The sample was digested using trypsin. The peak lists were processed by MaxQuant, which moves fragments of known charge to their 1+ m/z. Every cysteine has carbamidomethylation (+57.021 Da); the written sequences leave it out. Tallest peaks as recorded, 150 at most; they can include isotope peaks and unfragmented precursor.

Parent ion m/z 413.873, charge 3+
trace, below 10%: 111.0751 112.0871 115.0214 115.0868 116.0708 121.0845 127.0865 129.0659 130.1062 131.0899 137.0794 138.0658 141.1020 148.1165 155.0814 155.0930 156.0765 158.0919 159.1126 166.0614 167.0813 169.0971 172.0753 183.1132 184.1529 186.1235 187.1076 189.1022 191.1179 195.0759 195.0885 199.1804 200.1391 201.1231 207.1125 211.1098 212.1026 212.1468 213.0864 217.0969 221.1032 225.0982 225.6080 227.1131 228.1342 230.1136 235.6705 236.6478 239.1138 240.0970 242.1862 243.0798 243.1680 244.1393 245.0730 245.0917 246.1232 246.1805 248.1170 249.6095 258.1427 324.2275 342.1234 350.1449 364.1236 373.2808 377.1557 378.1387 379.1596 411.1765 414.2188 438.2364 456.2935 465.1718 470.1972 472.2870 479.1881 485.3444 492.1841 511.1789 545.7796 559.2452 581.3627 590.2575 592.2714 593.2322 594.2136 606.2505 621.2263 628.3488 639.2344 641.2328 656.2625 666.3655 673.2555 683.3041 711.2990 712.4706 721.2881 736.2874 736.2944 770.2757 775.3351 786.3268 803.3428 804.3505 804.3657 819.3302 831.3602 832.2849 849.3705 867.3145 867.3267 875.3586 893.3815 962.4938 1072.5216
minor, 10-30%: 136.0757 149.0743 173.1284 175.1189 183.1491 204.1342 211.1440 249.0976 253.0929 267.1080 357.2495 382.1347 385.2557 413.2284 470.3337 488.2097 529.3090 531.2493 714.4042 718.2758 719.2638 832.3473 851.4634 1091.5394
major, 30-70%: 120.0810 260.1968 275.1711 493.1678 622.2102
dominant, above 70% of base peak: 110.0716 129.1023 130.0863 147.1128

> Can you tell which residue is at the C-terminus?
Lysine, K.

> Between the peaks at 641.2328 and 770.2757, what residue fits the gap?
The residue matching the gap of 129.0429 is glutamate (E), residue mass 129.0426.

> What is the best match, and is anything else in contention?
MQEHDEPILK
Confidence: high

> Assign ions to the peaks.
| m/z | ion |
|---|---|
| 110.0716 | immonium H |
| 147.1128 | y(1) |
| 129.1023 | y(1)-H2O |
| 130.0863 | y(1)-NH3 |
| 260.1968 | y(2) |
| 470.3337 | y(4) |
| 851.4634 | y(7) |
| 1091.5394 | y(9)-NH3 |
| 382.1347 | internal-EHD |
| 714.4042 | y(6) |
| 364.1236 | internal-EHD-H2O |
| 242.1862 | y(2)-H2O |
| 770.2757 | b(6) |
| 581.3627 | y(5)-H2O |
| 641.2328 | b(5) |
| 324.2275 | internal-PIL |
| 867.3267 | b(7) |
| 962.4938 | y(8)-H2O |
| 130.1062 | y(1)-H2O 13C |
| 148.1165 | y(1) 13C |
| 111.0751 | immonium H 13C |
| 545.7796 | y(9)-H2O²⁺ |
| 131.0899 | y(1)-NH3 13C |
| 373.2808 | y(3) |
| 235.6705 | y(4)²⁺ |
| 511.1789 | internal-EHDE |
| 243.0798 | b(2)-NH3 |
| 479.1881 | internal-HDEP |
| 243.1680 | y(2)-NH3 |

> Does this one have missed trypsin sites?
No missed sites.

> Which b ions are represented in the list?
b5, b6 and b7.

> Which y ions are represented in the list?
y1, y2, y3, y4, y6 and y7.